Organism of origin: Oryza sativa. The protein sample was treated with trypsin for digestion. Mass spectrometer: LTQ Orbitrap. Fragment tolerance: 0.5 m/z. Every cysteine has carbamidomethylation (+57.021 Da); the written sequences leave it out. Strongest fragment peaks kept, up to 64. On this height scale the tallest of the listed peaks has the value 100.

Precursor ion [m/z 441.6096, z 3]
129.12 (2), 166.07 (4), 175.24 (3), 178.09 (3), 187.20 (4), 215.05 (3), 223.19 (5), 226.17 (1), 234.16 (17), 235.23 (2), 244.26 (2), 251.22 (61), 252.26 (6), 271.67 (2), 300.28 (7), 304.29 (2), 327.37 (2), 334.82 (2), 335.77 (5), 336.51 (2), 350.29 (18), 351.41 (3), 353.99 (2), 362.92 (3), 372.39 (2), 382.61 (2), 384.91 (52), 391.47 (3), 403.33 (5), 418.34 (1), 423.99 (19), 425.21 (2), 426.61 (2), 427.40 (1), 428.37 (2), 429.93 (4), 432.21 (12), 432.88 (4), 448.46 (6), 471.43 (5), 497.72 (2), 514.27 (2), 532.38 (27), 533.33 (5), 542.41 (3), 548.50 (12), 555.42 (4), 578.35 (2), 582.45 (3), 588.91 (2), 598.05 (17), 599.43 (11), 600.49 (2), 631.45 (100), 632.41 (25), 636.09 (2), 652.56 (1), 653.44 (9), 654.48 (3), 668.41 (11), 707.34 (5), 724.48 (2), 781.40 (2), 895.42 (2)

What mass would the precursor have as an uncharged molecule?
1321.807 Da. Working: subtract the proton mass 1.00728 from the m/z, then multiply by 3.

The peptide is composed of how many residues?
Residues: 14.

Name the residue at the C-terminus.
K, lysine.

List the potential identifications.
KVTVPGAAGAVKPK
Assignment confidence: secure, 99%
Not ruled out: none close

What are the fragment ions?
372.39: y3, 471.43: y4, 542.41: y5, 599.43: y6, 300.28: y6^2, 335.77: y7^2, 448.46: y10^2, 548.50: y12^2, 598.05: y13^2, 428.37: b4, 653.44: b7, 600.49: y6 iso1, 654.48: b7 iso1

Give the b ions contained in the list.
b4 and b7.